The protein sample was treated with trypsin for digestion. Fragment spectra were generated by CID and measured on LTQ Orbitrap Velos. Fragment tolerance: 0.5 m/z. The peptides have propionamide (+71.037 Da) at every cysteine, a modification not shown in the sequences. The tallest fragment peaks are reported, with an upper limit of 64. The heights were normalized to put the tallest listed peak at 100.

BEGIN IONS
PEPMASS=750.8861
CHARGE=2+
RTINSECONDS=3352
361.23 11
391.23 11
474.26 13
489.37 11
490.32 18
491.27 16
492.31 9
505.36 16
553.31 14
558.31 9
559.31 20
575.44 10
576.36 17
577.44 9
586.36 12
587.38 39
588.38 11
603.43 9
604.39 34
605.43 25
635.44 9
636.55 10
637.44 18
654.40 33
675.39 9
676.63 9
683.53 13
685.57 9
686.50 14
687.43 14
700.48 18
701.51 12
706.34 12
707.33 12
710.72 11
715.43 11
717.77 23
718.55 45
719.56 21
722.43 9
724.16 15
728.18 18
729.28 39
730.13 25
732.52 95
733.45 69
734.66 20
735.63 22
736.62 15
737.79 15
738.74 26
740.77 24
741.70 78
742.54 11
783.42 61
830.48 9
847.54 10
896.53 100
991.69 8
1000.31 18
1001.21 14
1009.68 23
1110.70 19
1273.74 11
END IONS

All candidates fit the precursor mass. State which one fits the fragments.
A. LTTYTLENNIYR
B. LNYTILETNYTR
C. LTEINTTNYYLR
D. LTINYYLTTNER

B: LNYTILETNYTR. Count the b and y ions that match: 0 for A, 14 for B, 1 for C and 4 for D.

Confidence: 99%
Explained peaks: b3 at 391.23, b4-H2O at 474.26, b4 at 492.31, y8(2+) at 505.36, y4 at 553.31, b5-H2O at 587.38, b5 at 605.43, y10(2+) or y5-NH3 at 637.44, y5 at 654.40, b6-H2O at 700.48, b6 at 718.55, b6 M+1 at 719.56, p-H2O(2+) at 741.70, y6 at 783.42, b7-NH3 at 830.48, b7 at 847.54, y7 at 896.53, y8 at 1009.68, y9 at 1110.70, y10 at 1273.74